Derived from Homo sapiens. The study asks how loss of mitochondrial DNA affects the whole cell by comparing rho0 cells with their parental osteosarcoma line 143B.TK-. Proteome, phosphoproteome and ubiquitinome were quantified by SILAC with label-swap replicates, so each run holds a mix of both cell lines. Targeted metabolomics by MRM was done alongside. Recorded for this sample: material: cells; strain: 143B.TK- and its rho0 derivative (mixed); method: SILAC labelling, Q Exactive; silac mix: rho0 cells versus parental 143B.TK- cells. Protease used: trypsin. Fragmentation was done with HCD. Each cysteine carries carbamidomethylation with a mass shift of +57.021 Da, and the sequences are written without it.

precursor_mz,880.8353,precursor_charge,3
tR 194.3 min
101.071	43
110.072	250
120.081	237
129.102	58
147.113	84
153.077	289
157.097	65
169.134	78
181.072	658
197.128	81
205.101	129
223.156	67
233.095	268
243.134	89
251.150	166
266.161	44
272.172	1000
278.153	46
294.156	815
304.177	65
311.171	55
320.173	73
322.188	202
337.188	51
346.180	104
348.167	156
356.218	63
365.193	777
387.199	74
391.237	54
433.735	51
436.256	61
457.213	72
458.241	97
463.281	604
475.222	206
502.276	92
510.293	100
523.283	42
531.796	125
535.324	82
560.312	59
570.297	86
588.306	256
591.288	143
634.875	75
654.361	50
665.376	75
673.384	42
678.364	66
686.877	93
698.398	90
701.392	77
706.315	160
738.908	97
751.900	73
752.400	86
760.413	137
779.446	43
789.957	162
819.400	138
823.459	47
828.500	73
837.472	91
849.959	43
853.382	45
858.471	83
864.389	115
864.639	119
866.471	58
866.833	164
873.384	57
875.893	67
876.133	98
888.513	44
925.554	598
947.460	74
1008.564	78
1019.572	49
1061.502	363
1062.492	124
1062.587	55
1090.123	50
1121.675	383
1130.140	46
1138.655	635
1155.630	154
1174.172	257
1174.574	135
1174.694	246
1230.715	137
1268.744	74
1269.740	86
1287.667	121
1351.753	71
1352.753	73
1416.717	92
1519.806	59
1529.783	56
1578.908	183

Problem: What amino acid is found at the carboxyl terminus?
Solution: Lysine, symbol K.

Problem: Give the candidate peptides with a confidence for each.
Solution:
#1 [+43.0058]-HLAPPGLHPVPGGVFPVPPAAVVLMK (prob. 99%)

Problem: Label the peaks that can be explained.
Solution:
mz,ion
110.072,Imm-H
120.081,Imm-F
129.102,y1-18
147.113,y1
153.077,a1
157.097,int. GV
169.134,int. PV-28
181.072,b1
197.128,int. PV
223.156,int. LH-28
251.150,int. LH
266.161,a2
278.153,y2
294.156,b2
311.171,int. VPGG
337.188,int. PPAA
365.193,b3
391.237,y3
433.735,b8^2
436.256,int. PPAAV
458.241,int. PGGVF
463.281,y9^2
502.276,int. PPGLH
531.796,b10^2
535.324,int. PPAAVV
634.875,y12^2
686.877,b14^2
760.413,b15^2
789.957,y16^2
828.500,y8
858.471,b17^2
866.471,b8
925.554,y9
1062.587,b10
1090.123,y22^2
1121.675,y11
1130.140,y23-17^2
1138.655,y23^2
1174.172,y24^2
1230.715,y25^2
1268.744,y12
1269.740,y12 iso1
1519.806,b15
1578.908,y16